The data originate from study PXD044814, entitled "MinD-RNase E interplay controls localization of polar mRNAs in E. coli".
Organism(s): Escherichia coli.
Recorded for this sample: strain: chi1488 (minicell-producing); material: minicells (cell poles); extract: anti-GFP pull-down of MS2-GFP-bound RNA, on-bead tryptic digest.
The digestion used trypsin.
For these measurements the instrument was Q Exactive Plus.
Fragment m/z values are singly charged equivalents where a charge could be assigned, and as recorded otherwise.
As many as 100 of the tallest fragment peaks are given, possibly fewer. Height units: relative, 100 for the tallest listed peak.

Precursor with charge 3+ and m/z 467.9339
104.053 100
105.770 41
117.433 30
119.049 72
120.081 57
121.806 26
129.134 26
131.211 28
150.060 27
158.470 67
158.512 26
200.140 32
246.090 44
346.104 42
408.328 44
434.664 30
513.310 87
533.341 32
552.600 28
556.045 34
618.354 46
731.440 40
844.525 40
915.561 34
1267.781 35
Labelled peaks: 618.354 y5; 731.440 y6; 844.525 y7; 915.561 y8; 246.090 b2; 513.310 y4-H2O; 104.053 immonium M
Best hit: MNIQALLSEKVR (confidence 0.90)
Molecular formula: C60H108N18O18S; Theoretical neutral mass: 1400.7810 Da; Explained intensity: 37%; Bonds covered: 5 of 11; Protein's organism: Escherichia coli; Residues the ladder does not order: M1-N2, I3-Q4, S8-R12